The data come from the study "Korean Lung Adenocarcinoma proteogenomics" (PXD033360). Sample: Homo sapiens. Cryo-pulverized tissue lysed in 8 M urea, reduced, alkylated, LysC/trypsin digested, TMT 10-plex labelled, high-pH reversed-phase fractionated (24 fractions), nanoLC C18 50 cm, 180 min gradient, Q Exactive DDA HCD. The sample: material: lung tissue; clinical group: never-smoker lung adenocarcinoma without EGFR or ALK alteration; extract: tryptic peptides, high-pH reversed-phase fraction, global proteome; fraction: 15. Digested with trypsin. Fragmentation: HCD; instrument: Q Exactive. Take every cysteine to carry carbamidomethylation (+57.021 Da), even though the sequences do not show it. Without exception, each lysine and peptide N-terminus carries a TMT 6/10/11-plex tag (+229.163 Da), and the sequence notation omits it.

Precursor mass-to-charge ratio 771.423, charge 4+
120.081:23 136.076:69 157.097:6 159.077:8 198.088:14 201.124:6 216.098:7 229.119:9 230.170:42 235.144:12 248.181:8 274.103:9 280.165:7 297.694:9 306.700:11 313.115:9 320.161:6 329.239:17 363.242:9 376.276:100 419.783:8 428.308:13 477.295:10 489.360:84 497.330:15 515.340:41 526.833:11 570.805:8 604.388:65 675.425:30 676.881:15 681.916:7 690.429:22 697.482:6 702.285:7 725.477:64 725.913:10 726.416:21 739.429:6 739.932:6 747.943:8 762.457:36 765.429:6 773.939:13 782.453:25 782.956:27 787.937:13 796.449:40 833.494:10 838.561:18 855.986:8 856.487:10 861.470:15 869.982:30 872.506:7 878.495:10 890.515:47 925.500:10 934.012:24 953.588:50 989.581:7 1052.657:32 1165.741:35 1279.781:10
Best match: VVSPIIDVINM(+15.99)DNFQYVGASADLK, probability 0.90
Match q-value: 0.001
Taxon: Homo sapiens
Residues whose order the peaks leave open: P4-I5, M11-Y16
Matched peaks:
  120.081 imm. F
  136.076 imm. Y
  157.097 int. VG
  159.077 int. AS
  198.088 int. GAS-H2O
  201.124 int. ID-CO
  216.098 int. GAS
  229.119 int. ID
  230.170 intact tag
  274.103 int. SAD
  320.161 int. YVG
  329.239 b(1)
  376.276 y(1)
  428.308 b(2)
  489.360 y(2)
  497.330 b(3)-H2O
  515.340 b(3)
  604.388 y(3)
  675.425 y(4)
  697.482 a(5)
  725.477 b(5)
  762.457 y(5)
  833.494 y(6)
  838.561 b(6)
  872.506 y(7)-H2O
  890.515 y(7)
  953.588 b(7)
  989.581 y(8)
  1052.657 b(8)
  1165.741 b(9)
  1279.781 b(10)